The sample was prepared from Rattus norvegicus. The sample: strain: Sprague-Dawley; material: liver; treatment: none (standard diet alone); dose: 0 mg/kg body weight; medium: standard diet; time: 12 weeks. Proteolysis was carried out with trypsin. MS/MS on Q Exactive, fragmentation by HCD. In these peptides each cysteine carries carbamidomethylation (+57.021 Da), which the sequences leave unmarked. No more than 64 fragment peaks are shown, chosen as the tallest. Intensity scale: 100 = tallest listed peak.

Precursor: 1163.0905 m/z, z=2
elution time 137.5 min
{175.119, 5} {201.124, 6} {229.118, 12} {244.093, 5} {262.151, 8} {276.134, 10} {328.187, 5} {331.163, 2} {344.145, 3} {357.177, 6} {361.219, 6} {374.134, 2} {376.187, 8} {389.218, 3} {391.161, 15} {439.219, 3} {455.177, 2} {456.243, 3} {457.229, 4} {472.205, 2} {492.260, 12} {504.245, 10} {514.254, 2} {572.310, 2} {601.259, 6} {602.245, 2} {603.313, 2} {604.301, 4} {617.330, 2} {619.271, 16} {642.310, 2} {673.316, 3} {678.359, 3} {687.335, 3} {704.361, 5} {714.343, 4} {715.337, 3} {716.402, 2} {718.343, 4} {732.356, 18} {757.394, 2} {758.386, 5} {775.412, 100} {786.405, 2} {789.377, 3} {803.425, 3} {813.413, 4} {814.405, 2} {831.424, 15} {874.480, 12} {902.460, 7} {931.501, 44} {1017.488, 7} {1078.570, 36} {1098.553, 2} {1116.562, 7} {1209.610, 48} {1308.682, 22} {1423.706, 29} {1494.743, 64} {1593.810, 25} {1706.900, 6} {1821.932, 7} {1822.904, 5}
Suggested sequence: DLFQDLVADVMFGVPSVMVSR (firm, 99%)
PTMs: none; Molecular formula: C104H165N25O31S2; Calculated monoisotopic mass: 2324.1545 Da; Precursor mass error: +5.1 ppm; Backbone bonds with an ion: 18 of 20; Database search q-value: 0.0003; Species: Rattus norvegicus; Measured neutral mass: 2324.166 Da; Order not fixed by the main ion series: D1-L2, S16-V17
Peak labels: 175.119 [y1], 201.124 [a2], 229.118 [b2], 244.093 [QD internal], 262.151 [y2], 276.134 [FQ internal], 328.187 [DLV internal], 357.177 [QDL internal], 361.219 [y3], 376.187 [b3], 389.218 [LFQ internal], 391.161 [FQD internal], 456.243 [QDLV internal], 492.260 [y4], 504.245 [b4], 601.259 [b5-H2O], 602.245 [b5-NH3], 619.271 [b5], 678.359 [y6], 704.361 [a6], 714.343 [b6-H2O], 732.356 [b6], 758.386 [y7-NH3], 775.412 [y7], 803.425 [a7], 813.413 [b7-H2O], 814.405 [b7-NH3], 831.424 [b7], 874.480 [y8], 902.460 [b8], 931.501 [y9], 1017.488 [b9], 1078.570 [y10], 1098.553 [b10-H2O], 1116.562 [b10], 1209.610 [y11], 1308.682 [y12], 1423.706 [y13], 1494.743 [y14], 1593.810 [y15], 1706.900 [y16], 1821.932 [y17]